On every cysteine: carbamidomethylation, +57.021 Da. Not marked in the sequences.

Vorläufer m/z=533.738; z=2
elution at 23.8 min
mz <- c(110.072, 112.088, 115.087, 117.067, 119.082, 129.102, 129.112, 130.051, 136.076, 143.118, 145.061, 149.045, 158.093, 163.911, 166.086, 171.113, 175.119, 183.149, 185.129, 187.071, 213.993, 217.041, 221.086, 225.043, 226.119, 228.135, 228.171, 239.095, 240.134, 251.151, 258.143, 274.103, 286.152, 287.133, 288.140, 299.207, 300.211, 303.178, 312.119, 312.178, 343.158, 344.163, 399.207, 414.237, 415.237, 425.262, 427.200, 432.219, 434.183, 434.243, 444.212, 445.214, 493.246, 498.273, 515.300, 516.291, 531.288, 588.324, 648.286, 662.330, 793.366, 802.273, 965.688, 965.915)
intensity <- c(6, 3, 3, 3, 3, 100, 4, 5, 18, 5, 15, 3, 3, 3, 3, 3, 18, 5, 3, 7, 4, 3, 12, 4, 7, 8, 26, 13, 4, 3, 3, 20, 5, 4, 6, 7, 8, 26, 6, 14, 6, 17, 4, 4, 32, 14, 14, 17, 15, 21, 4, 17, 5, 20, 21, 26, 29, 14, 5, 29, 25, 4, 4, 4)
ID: SGEMMVEQR [very strong, 99%]
PTMs: none | Molecular formula: C41H71N13O16S2 | Bond coverage: 7 of 8 | Measured neutral mass: 1065.461 Da
Assignments: [(112.088, "immonium R-NH3"), (117.067, "a2+"), (145.061, "b2+"), (158.093, "y1-NH3+"), (175.119, "y1+"), (274.103, "b3+"), (286.152, "y2-NH3+"), (303.178, "y2+"), (432.219, "y3+"), (531.288, "y4+"), (662.330, "y5+"), (793.366, "y6+")]

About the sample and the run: The sample was prepared from Homo sapiens. Fragmentation: HCD.